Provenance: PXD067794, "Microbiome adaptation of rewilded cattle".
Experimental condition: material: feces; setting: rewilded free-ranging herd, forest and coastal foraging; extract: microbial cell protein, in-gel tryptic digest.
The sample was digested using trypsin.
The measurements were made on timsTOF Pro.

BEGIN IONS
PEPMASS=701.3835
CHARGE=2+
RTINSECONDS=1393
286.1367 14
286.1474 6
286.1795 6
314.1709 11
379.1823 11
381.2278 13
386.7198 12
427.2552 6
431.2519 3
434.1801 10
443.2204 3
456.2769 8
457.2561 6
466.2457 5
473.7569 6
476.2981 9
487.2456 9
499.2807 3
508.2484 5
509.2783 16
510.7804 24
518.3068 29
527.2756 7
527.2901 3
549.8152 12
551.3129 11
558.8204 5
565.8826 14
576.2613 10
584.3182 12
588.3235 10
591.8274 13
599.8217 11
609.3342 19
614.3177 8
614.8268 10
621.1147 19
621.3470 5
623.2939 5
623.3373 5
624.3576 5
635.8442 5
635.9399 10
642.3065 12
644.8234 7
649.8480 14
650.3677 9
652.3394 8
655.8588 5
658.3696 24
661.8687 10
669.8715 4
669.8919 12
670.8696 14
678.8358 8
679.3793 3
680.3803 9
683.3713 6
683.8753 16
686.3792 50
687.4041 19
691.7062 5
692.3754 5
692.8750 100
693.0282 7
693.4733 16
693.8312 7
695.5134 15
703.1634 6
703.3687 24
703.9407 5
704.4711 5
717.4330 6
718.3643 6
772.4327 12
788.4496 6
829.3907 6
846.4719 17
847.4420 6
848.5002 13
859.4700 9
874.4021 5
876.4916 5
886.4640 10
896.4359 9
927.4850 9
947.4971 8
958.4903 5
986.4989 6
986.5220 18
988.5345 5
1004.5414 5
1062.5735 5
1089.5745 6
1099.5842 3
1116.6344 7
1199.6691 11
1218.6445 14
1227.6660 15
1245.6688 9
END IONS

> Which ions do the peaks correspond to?
518.3068,y4
788.4496,y6
473.7569,y8^2
1116.6344,y10
558.8204,y10^2
609.3342,y11^2
286.1367,b3
527.2756,b6
614.3177,b7
1227.6660,b12
986.5220,y9-NH3
1099.5842,y10-NH3
549.8152,y10-H2O^2
1199.6691,y11-H2O
509.2783,b6-H2O
692.3754,precursor-H2O^2
692.8750,precursor-NH3^2

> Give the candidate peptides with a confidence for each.
SPTLGASNRPFVR 0.98

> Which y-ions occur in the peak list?
y4, y6, y8, y10 and y11.

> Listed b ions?
b3, b6, b7 and b12.